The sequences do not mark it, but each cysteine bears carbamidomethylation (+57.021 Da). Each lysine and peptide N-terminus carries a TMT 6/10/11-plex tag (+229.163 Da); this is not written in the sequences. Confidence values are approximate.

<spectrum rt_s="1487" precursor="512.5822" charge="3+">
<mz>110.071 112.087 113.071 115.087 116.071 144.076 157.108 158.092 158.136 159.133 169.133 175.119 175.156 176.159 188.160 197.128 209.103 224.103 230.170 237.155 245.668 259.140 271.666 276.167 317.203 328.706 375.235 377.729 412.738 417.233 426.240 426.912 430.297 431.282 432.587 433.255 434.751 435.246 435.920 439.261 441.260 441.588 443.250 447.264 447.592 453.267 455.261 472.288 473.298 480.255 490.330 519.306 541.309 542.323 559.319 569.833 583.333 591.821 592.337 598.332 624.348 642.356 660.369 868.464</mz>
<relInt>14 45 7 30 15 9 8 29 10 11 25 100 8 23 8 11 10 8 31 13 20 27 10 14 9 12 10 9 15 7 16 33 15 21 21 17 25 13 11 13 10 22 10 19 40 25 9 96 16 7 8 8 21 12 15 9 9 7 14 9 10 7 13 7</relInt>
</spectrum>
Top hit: SRS[Phospho]RTS[Phospho]PVTR, 55% / SRS[Phospho]RT[Phospho]SPVTR, 40%
The peaks do not settle the modification site.
Protein match: Serine/arginine repetitive matrix protein 2 (SRRM2, Q9UQ35)
Fragment matches for the leading candidate: 175.119 (y1), 472.288 (y4), 112.087 (imm(R-NH3)), 230.170 (whole tag), 158.092 (y1-NH3), 259.140 (y2-NH3), 541.309 (y5-H3PO4), 276.167 (y2), 237.155 (b2^2), 542.323 (b3-H3PO4), 271.666 (b3-H3PO4^2), 375.235 (y3), 317.203 (b1), 455.261 (y4-NH3), 157.108 (y1-H2O), 642.356 (y6-H3PO4)

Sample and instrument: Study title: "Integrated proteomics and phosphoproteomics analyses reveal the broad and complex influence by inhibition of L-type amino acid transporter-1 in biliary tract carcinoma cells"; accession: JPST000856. The sample was sourced from Homo sapiens. Recorded for this sample: strain: KKU-100; material: biliary tract cancer cells; extract: IMAC phosphopeptide enrichment. Protein cleavage by trypsin. These spectra were measured on Q Exactive.